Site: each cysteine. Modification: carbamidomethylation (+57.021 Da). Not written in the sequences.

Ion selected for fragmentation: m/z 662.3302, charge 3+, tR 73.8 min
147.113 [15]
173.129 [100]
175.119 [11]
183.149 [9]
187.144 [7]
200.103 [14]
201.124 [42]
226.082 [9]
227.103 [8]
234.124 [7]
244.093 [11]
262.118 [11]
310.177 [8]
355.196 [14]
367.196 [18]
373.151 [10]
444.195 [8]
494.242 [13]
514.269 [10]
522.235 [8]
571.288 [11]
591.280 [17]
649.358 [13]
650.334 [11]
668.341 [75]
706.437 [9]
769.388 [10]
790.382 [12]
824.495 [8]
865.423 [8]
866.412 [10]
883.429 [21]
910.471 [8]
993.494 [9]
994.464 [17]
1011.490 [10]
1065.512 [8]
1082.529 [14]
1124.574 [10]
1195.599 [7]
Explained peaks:
| m/z | ion |
|---|---|
| 147.113 | y(1) |
| 173.129 | a(2) |
| 200.103 | int AQ |
| 201.124 | b(2) |
| 226.082 | int EN-H2O |
| 234.124 | int NF-CO |
| 244.093 | int EN |
| 262.118 | int NF |
| 310.177 | y(2) |
| 367.196 | y(3) |
| 514.269 | y(4) |
| 522.235 | int PGFGY |
| 571.288 | y(5) |
| 591.280 | b(5) |
| 668.341 | y(6) |
| 769.388 | y(7) |
| 865.423 | y(8)-H2O |
| 866.412 | y(8)-NH3 |
| 883.429 | y(8) |
| 994.464 | y(9)-NH3 |
| 1011.490 | y(9) |
| 1082.529 | y(10) |
Rank 1: TVENFAQLAQNTPGFGYK, 99%
Modified residues: none
Monoisotopic mass: 1983.9690 Da
Precursor error: -0.1 ppm
Neutral mass: 1983.969 Da
Residues whose order the peaks leave open: T1-V2, E3-F5, A6-L8

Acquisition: The sample was prepared from Dreissena polymorpha. Digested with trypsin. Instrument of acquisition: Q Exactive HF.